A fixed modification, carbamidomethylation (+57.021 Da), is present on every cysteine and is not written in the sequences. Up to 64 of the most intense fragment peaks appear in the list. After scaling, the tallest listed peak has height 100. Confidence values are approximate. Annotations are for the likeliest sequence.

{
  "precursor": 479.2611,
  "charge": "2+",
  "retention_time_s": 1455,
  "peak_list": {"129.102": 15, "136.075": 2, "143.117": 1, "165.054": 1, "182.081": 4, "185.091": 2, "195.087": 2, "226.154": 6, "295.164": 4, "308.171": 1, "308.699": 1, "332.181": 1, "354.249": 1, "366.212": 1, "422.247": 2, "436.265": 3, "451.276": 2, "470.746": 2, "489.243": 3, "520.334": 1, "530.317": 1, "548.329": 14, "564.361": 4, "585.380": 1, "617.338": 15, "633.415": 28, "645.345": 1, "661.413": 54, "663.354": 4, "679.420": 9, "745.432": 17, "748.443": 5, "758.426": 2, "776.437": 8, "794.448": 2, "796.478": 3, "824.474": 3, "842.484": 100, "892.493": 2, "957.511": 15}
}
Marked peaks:
m/z 182.08: y1+ +Y
m/z 295.16: y2+ +I
m/z 489.24: y4+ +GH
m/z 617.34: y5+ +K
m/z 745.43: y6+ +K
m/z 842.48: y7+ +P
m/z 663.35: b6+
m/z 332.18: b6++
m/z 776.44: b7+ +I
m/z 645.35: b6-H2O+
m/z 758.43: b7-H2O+
m/z 185.09: a2+
m/z 748.44: a7+
m/z 470.75: precursor-NH3++
m/z 957.51: precursor+
m/z 195.09: internal GH
m/z 226.15: internal PK
m/z 308.17: internal GHI
m/z 354.25: internal PKK
m/z 436.27: internal KGHI
m/z 451.28: internal KKGH
m/z 548.33: internal PKKGH
m/z 661.41: internal PKKGHI
m/z 136.08: Y immonium
Best match: DPKKGHIY (secure)
PTMs: none
Calculated monoisotopic mass: 956.5080 Da
Protein: Complement C1q subcomponent subunit A (C1QA, P02745)
Position in protein: 220-227
Precursor neutral mass: 956.508 Da
Stretches of unproven order: G5-H6

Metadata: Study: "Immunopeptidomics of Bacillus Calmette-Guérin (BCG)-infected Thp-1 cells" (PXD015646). Experimental condition: organism: Homo sapiens infected with Mycobacterium bovis BCG; strain: THP-1; material: macrophage-like cells (PMA-differentiated); treatment: infection with BCG-GFP; extract: HLA class I-bound peptides (W6/32 immunoprecipitation); fraction: pooled odd HPLC fractions. The peptides were analyzed without enzymatic digestion. Which instrument? Orbitrap Fusion Lumos.